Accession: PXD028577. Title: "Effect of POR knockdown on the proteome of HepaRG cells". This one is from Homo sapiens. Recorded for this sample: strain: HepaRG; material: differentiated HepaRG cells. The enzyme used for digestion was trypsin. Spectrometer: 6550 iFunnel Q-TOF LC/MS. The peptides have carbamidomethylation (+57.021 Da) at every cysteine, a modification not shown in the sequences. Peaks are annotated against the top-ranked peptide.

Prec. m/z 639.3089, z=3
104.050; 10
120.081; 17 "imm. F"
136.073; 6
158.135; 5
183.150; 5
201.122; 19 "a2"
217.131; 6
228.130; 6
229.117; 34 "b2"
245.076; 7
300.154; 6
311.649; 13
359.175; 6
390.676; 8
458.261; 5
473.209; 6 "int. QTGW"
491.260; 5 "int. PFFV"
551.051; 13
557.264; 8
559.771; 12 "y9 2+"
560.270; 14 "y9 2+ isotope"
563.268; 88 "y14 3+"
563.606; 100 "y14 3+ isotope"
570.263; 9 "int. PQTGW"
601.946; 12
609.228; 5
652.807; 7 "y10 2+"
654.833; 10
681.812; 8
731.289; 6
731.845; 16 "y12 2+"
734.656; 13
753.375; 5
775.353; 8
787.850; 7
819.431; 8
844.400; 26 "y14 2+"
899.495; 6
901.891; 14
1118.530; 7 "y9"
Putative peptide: IDPQTGWPFFVDHNSR (confidence 90%)
Mods: none
Chemical formula: C88H122N24O25
Precursor mass error: +1.9 ppm
Explained intensity: 63%
Bond coverage: 4 of 15
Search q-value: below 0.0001
Source protein: BAG family molecular chaperone regulator 3 (BAG3, O95817)
Taxon: Homo sapiens
Precursor neutral mass: 1914.905 Da
Order not fixed by the main ion series: I1-D2, P3-Q4, T5-G6, P8-R16